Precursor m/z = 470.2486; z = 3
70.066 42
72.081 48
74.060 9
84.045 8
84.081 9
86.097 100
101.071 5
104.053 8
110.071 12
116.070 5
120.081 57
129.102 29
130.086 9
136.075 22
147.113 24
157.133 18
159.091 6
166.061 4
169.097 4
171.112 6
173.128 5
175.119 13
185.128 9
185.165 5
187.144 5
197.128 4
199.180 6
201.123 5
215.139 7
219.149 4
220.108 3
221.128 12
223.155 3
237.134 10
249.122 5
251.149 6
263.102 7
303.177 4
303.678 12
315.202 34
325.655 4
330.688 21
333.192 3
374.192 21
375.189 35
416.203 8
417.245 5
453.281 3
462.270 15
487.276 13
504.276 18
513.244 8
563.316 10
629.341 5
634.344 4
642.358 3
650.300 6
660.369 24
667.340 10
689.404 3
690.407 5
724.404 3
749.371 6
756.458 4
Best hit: VHHLFDPTFPAK
Confidence: firm
Modifications: none
Elemental formula: C68H97N17O16
Precursor mass error: -4.2 ppm
Share of listed intensity explained: 71%
Backbone bonds with an ion: 9 of 11
Protein: Adenylosuccinate synthetase (CNAG_02858, J9VI09)
Measured neutral mass: 1407.724 Da
Matched peaks:
Imm-L/I: 86.10
Imm-F: 120.08
Imm-V: 72.08
Imm-P: 70.07
b6++: 375.19
y3: 315.20
y1-H2O: 129.10
y6: 660.37
y1: 147.11
y6++: 330.69
b3: 374.19
y4: 462.27
b4: 487.28
Imm-H: 110.07
int(TF-CO): 221.13
b2: 237.13
y5: 563.32
Imm-K-NH3: 84.08
y1-NH3: 130.09
y1++: 74.06
int(HLFD): 513.24
int(FD): 263.10
b6: 749.37
int(HL): 251.15
y2-NH3: 201.12
int(TF): 249.12
b5: 634.34
int(PA): 169.10
y6-H2O: 642.36
int(HL-CO): 223.16

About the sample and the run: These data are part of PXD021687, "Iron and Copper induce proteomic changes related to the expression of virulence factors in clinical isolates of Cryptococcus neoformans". The specimen is from Cryptococcus neoformans VNI. Sample conditions: strain: clinical isolate 2807 (VNI); material: cytoplasmic protein extract of yeast cells; medium: minimal medium. The proteins underwent trypsin digestion. The spectra were recorded on Q Exactive HF.